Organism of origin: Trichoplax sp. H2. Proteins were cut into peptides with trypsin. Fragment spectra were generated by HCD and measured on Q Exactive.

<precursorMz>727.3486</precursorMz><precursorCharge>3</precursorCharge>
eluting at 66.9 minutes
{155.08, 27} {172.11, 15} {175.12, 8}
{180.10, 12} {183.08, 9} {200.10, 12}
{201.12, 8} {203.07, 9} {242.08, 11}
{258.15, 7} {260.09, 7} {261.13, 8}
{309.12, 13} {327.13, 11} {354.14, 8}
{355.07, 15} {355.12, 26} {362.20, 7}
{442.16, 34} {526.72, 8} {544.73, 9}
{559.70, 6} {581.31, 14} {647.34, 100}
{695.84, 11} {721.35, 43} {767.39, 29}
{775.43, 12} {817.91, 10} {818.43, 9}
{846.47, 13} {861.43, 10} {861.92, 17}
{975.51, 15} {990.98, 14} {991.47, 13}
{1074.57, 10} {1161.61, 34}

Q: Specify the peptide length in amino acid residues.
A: The peptide has 22 residues.

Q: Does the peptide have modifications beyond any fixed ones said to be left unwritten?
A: No.

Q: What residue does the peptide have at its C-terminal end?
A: It is lysine (K).

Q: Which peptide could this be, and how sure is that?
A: QAGDSSTGDSISVEAKPSTSQK (prob. 0.99)

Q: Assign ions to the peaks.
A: y6+ at 647.34; precursor-H2O+++ at 721.35; y11+ at 1161.61; b5-NH3+ at 442.16; y15++ at 767.39; b4-NH3+ at 355.12; y17++ isotope at 861.92; a2+ at 172.11; y9+ at 975.51; y11++ at 581.31; y20++ at 990.98; y8+ at 846.47; y7+ at 775.43; b2+ at 200.10; internal-GDS-H2O at 242.08; y16++ at 817.91; y17++ at 861.43; y10+ at 1074.57; internal-DS at 203.07; b2-NH3+ at 183.08; internal-SI at 201.12; b4-H2O+ at 354.14; y3+ at 362.20; y2-NH3+ at 258.15; internal-GDS at 260.09

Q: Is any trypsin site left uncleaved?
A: There are none.